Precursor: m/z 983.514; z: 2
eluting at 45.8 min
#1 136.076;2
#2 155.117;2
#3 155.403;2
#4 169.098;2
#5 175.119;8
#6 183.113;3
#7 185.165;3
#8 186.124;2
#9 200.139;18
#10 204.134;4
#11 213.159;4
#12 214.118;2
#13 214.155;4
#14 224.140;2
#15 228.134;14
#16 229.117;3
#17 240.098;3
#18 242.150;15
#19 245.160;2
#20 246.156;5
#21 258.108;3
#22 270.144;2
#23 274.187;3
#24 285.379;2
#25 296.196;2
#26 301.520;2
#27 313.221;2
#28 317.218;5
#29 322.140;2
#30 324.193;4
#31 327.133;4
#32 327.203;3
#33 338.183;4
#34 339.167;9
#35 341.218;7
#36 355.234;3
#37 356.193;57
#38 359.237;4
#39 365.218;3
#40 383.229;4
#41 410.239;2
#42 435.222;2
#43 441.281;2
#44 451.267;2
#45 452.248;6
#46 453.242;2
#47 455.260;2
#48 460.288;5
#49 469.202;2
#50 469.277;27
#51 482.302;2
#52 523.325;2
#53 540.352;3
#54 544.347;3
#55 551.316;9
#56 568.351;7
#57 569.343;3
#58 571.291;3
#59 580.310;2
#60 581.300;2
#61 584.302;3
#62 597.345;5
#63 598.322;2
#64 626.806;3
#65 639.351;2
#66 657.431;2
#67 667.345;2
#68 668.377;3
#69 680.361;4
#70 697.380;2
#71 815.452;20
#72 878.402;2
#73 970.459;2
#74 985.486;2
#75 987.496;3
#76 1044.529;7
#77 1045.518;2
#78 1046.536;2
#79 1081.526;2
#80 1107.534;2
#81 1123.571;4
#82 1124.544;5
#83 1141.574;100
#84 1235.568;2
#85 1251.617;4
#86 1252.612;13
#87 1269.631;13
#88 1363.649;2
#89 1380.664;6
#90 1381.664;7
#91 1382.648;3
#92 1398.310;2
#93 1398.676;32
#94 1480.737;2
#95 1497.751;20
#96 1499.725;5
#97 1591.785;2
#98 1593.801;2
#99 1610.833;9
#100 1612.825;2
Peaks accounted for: 175.119 y1, 185.165 internal LV-CO, 200.139 a2, 213.159 internal LV, 214.155 internal LQ-CO, 228.134 b2, 229.117 internal VE, 240.098 internal EQ-H2O, 242.150 internal LQ, 246.156 y2, 258.108 internal EQ, 338.183 b3-H2O, 339.167 b3-NH3, 341.218 internal QLV, 355.234 internal LQL, 356.193 b3, 359.237 y3, 441.281 a4, 451.267 b4-H2O, 452.248 b4-NH3, 460.288 y4, 469.277 b4, 540.352 a5, 551.316 b5-NH3, 568.351 b5, 571.291 y11²⁺, 597.345 y5, 626.806 y12-NH3²⁺, 680.361 b6-NH3, 815.452 y7, 987.496 y9, 1044.529 y10, 1123.571 y11-H2O, 1124.544 y11-NH3, 1141.574 y11, 1251.617 y12-H2O, 1252.612 y12-NH3, 1269.631 y12, 1380.664 y13-H2O, 1381.664 y13-H2O 13C, 1398.676 y13, 1497.751 y14, 1593.801 y15-NH3, 1610.833 y15
Best hit: NLQLVEQPGGDFAHTIAR, probability 0.99
Backbone bonds with an ion: 14 of 17; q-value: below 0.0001; Observed mass: 1965.013 Da

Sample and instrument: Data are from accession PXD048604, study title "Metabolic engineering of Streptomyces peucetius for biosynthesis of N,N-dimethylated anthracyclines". Material from Streptomyces peucetius subsp. caesius was analysed. enzyme=trypsin. Which instrument and fragmentation? Q Exactive HF and HCD.